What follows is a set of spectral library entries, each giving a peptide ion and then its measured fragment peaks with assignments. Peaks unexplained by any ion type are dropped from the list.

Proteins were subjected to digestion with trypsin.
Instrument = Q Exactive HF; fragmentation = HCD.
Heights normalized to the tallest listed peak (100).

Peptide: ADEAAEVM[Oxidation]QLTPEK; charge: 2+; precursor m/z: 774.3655
129.10 16 y1-H2O
147.11 18 y1
187.07 50 b2
245.08 12 internal-DE
316.11 44 b3
373.21 100 y3
387.15 42 b4
474.26 49 y4
587.23 14 b6
862.44 18 y7
961.50 18 y8
1090.56 39 y9
1161.57 23 y10
How sure: 99%

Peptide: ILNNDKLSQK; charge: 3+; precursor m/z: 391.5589
129.10 100 y1-H2O
130.09 16 y1-NH3
147.11 32 y1
173.09 4 y3-NH3++
199.18 49 a2
227.17 9 b2
228.13 21 internal-LN
229.09 8 internal-NN
258.14 9 y2-NH3
275.17 8 y2
344.12 4 internal-NND
362.20 30 y3
416.73 8 y7++
457.20 7 internal-LNND
473.75 81 y8++
475.29 30 y4
521.78 7 y9-NH3++
530.29 93 y9++
603.38 7 y5
718.41 20 y6
832.45 29 y7
946.49 6 y8
How sure: 99%

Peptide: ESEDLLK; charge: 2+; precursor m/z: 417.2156
102.06 53 a1
129.10 38 y1-H2O
130.09 57 y1-NH3
147.11 100 y1
189.09 14 a2
199.07 52 b2-H2O
201.12 8 internal-DL-CO
217.08 8 b2
227.07 6 internal-ED-H2O
229.12 11 internal-DL
242.19 4 y2-H2O
245.08 18 internal-ED
260.20 81 y2
328.11 16 b3-H2O
332.11 6 internal-SED
340.15 4 internal-EDL-H2O
342.20 3 internal-DLL
343.69 8 y6-H2O++
352.69 3 y6++
358.16 7 internal-EDL
373.28 34 y3
443.14 57 b4-H2O
488.31 57 y4
556.22 4 b5-H2O
599.34 41 y5-H2O
617.35 36 y5
704.39 17 y6
How sure: 99%

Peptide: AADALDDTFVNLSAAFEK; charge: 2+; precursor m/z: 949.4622
143.08 13 b2
258.11 100 b3
276.15 16 y2
301.15 16 a4
329.14 85 b4
414.23 21 a5
423.22 14 y3
442.22 41 b5
494.26 38 y4
565.30 13 y5
652.33 25 y6
879.46 26 y8
978.53 48 y9
1125.59 25 y10
1226.63 19 y11
1341.65 16 y12
1342.66 17 y12 13C
1456.69 62 y13
How sure: 99%